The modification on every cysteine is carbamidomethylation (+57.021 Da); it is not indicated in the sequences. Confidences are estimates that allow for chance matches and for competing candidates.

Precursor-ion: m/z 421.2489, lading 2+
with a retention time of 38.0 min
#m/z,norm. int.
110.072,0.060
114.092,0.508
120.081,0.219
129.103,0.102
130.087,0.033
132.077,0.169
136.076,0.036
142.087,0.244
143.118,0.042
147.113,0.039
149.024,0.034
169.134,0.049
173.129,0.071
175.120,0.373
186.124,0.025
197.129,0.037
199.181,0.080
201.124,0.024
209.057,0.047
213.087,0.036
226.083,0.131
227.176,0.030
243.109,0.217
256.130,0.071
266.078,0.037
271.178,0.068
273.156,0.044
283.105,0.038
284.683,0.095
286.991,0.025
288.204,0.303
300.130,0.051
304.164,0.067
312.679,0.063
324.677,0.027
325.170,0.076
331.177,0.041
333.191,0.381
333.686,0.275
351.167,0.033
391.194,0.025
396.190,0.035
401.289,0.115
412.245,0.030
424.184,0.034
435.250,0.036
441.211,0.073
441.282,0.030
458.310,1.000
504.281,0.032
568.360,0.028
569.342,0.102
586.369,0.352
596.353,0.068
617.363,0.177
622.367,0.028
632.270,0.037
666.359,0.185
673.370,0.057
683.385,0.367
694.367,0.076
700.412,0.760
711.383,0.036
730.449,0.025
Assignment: (ac)-VNQGLIR (confidence 99%)
Mods: acetylation on the N-terminus | Precursor mass error: +1.8 ppm | Intensity explained: 60% | Bonds covered: 6 of 6 | Protein: Serine/threonine-protein phosphatase 2A activator (PTPA, Q15257) | Residues: 322-328 | Protein's organism: Homo sapiens | Measured neutral mass: 840.483 Da
Annotation:
| m/z | ion |
|---|---|
| 458.31 | y4 |
| 700.41 | y6 |
| 114.09 | a1 |
| 175.12 | y1 |
| 683.39 | y6-17 |
| 586.37 | y5 |
| 288.20 | y2 |
| 142.09 | b1 |
| 243.11 | NQ internal |
| 401.29 | y3 |
| 569.34 | y5-17 |
| 199.18 | LI-28 internal |
| 441.21 | b4 |
| 256.13 | b2 |
| 271.18 | y2-17 |
| 300.13 | NQG internal |
| 424.18 | b4-17 |
| 412.25 | parent-18^2+ |
| 227.18 | LI internal |
| 441.28 | y4-17 |

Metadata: The sample was prepared from Homo sapiens. Protease for the digest: trypsin. Fragmentation used: HCD.